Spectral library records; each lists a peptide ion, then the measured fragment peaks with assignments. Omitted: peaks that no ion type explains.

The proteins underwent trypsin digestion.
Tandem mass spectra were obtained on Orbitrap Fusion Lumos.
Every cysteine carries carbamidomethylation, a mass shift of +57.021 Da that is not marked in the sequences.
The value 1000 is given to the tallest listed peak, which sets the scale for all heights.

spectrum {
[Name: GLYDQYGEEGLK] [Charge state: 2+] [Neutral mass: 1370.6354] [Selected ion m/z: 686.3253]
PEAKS
101.070 , 44 Q immonium;
129.102 , 75 y1-H2O;
130.086 , 47 y1-NH3;
136.075 , 1000 Y immonium;
143.118 , 439 a2;
147.113 , 112 y1;
171.113 , 105 b2;
187.071 , 51 internal GE;
244.093 , 65 internal DQ;
251.102 , 56 internal YD-CO;
260.196 , 49 y2;
279.097 , 147 internal YD;
317.217 , 203 y3;
334.175 , 47 b3;
350.135 , 28 internal YGE;
373.136 , 25 internal GEEG;
407.156 , 104 internal YDQ;
428.249 , 47 y4-H2O;
446.261 , 198 y4;
449.204 , 45 b4;
464.176 , 19 internal DQYG;
479.174 , 16 internal YGEE;
575.302 , 37 y5;
614.317 , 26 y6-H2O;
632.323 , 477 y6;
795.385 , 481 y7;
905.437 , 115 y8-H2O;
906.420 , 308 y8-NH3;
923.444 , 210 y8;
1021.445 , 45 y9-NH3;
1038.469 , 533 y9;
1184.509 , 18 y10-NH3;
1201.531 , 248 y10
}
Certainty: near certain

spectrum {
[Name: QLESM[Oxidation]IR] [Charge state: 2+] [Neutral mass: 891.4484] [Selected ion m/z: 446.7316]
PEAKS
101.070 , 81 a1;
102.054 , 226 E immonium;
158.092 , 142 y1-NH3;
175.119 , 898 y1;
214.154 , 222 a2;
224.138 , 181 b2-H2O;
225.122 , 158 b2-NH3;
271.176 , 486 y2-NH3;
288.202 , 242 y2;
435.233 , 101 y3;
458.272 , 601 y4-CH4SO;
522.269 , 523 y4;
587.314 , 1000 y5-CH4SO;
633.300 , 288 y5-H2O;
651.311 , 658 y5;
764.399 , 82 y6
}
Certainty: near certain

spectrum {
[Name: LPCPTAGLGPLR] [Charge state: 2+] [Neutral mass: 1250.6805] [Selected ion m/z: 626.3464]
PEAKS
133.043 , 81 C(cam) immonium;
175.119 , 29 y1;
183.149 , 75 a2;
211.144 , 61 b2;
353.163 , 32 b3-H2O;
359.138 , 17 internal CPT;
371.173 , 131 b3;
442.273 , 47 y4;
512.277 , 32 y10-H2O++;
512.769 , 17 y10-NH3++;
555.364 , 21 y5;
612.383 , 127 y6;
683.419 , 96 y7;
784.467 , 84 y8;
881.518 , 1000 y9;
1041.550 , 461 y10;
1138.604 , 230 y11
}
Certainty: near certain

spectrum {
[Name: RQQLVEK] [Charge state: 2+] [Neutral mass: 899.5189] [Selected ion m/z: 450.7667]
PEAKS
101.070 , 14 Q immonium;
101.107 , 11 K immonium;
102.055 , 113 E immonium;
112.086 , 18 R-NH3 immonium;
129.102 , 332 y1-H2O;
130.086 , 279 y1-NH3;
147.112 , 406 y1;
258.144 , 353 y2-H2O;
263.659 , 65 b4++;
268.140 , 18 b2-NH3;
276.155 , 134 y2;
285.166 , 39 b2;
375.223 , 41 y3;
396.198 , 25 b3-NH3;
413.224 , 433 b3;
441.758 , 50 precursor-H2O++;
498.315 , 267 a4;
509.285 , 52 b4-NH3;
526.309 , 654 b4;
597.382 , 486 a5;
599.335 , 38 y5-NH3;
608.351 , 38 b5-NH3;
625.376 , 684 b5;
726.426 , 323 a6;
737.396 , 41 b6-NH3;
754.418 , 597 b6;
900.529 , 1000 precursor
}
Certainty: very likely

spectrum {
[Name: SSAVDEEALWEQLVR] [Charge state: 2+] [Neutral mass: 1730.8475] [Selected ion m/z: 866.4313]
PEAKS
157.061 , 231 b2-H2O;
175.119 , 310 y1;
215.102 , 93 internal VD;
228.097 , 736 b3-H2O;
246.109 , 207 b3;
274.186 , 99 y2;
445.156 , 121 internal DEEA;
515.331 , 133 y4;
644.374 , 327 y5;
830.451 , 1000 y6;
943.531 , 588 y7;
1014.572 , 340 y8;
1143.610 , 568 y9;
1272.666 , 200 y10;
1387.683 , 892 y11
}
Certainty: near certain

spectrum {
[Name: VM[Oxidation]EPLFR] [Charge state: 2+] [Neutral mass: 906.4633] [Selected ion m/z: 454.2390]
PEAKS
120.080 , 60 F immonium;
158.092 , 32 y1-NH3;
175.119 , 132 y1;
183.112 , 145 b2-CH4SO;
183.147 , 24 internal PL-CO;
211.142 , 46 internal PL;
247.110 , 176 b2;
249.088 , 42 internal M[Oxidation]E-CO;
259.074 , 41 internal M[Oxidation]E-H2O;
266.664 , 64 y4++;
277.084 , 87 internal M[Oxidation]E;
305.160 , 49 y2-NH3;
312.155 , 52 b3-CH4SO;
322.184 , 74 y2;
374.136 , 24 internal M[Oxidation]EP;
422.241 , 98 precursor-CH4SO++;
435.270 , 43 y3;
515.298 , 76 y4-NH3;
532.322 , 1000 y4;
643.350 , 160 y5-H2O;
661.366 , 581 y5;
744.400 , 369 y6-CH4SO;
808.396 , 177 y6
}
Certainty: near certain